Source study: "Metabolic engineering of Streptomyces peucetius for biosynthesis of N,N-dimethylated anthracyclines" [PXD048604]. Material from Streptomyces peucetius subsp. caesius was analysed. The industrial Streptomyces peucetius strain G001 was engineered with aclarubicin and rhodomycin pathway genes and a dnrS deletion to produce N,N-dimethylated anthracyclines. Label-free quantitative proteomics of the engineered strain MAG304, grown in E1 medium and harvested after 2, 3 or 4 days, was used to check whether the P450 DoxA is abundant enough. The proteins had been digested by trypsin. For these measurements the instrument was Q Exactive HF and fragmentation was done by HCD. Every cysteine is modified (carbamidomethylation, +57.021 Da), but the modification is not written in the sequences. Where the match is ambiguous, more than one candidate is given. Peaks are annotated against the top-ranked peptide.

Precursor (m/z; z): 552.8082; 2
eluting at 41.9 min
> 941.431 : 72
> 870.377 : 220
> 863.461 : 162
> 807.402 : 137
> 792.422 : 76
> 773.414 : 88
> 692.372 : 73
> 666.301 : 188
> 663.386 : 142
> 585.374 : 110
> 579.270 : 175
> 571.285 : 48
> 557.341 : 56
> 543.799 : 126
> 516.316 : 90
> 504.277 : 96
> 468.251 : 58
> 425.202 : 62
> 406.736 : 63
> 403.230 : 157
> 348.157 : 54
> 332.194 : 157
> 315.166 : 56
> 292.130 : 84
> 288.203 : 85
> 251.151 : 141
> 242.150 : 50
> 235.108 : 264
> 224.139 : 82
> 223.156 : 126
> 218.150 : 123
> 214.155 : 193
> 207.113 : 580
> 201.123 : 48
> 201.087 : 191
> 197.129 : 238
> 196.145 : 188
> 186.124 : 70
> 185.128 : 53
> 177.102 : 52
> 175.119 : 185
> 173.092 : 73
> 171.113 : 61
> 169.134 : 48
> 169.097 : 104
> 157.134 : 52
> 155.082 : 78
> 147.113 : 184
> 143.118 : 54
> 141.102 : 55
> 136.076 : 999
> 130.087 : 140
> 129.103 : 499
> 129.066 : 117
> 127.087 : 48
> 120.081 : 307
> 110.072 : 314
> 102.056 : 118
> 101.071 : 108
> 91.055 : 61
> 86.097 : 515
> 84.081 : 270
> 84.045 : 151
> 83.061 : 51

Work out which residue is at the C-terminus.
Lysine, K.

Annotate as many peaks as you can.
y1 +K 147.11
y3 +GQ 332.19
y4 +A 403.23
y5 +L 516.32
y6 +F 663.39
y7 +E 792.42
y8 +A 863.46
b2 +QL 242.15
b7 773.41
y1-H2O 129.10
y1-NH3 130.09
y3-NH3 315.17
b2-H2O 224.14
b4-NH3 425.20
b5-H2O 571.29
a1 101.07
a2 214.16
precursor-H2O^2 543.80
internal AEF 348.16
imm. E-H2O 84.05
imm. K-NH3 84.08
imm. L/I 86.10
imm. E 102.06
imm. F 120.08

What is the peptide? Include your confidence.
QLAEFLAGQK
Est. probability: 99%
Likely interfering peptide: YAGFSPCFR, 2+, precursor 552.75. Ions: y1 175.12, b2 235.11, b3 292.13, y4 579.27, y5 666.30, y8 941.43